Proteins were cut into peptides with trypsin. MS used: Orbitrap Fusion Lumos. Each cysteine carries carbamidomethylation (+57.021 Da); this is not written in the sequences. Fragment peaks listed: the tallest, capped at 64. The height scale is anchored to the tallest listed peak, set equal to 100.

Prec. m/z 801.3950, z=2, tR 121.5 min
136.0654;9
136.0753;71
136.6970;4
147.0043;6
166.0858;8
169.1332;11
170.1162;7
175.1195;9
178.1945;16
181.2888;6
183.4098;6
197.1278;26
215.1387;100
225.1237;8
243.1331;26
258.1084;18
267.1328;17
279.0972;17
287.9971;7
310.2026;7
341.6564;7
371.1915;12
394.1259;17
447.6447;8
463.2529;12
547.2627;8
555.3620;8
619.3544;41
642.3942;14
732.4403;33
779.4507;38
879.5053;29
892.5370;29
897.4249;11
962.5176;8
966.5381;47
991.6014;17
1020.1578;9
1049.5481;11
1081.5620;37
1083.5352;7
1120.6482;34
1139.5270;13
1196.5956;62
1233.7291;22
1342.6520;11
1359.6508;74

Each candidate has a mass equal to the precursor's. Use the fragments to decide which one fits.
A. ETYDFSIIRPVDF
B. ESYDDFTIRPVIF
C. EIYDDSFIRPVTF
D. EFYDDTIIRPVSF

The answer is C, EIYDDSFIRPVTF. How many b and y ions does each candidate match? 1 for A, 1 for B, 12 for C and 1 for D.

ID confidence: almost certain, 99%
Annotated peaks:
136.0753 → imm(Y)
166.0858 → y1
169.1332 → internal PV-CO
197.1278 → internal PV
215.1387 → a2
225.1237 → b2-H2O
243.1331 → b2
267.1328 → y2
279.0972 → internal YD
394.1259 → internal YDD
463.2529 → y4
619.3544 → y5
732.4403 → y6
879.5053 → y7
966.5381 → y8
1081.5620 → y9
1139.5270 → b9
1196.5956 → y10
1359.6508 → y11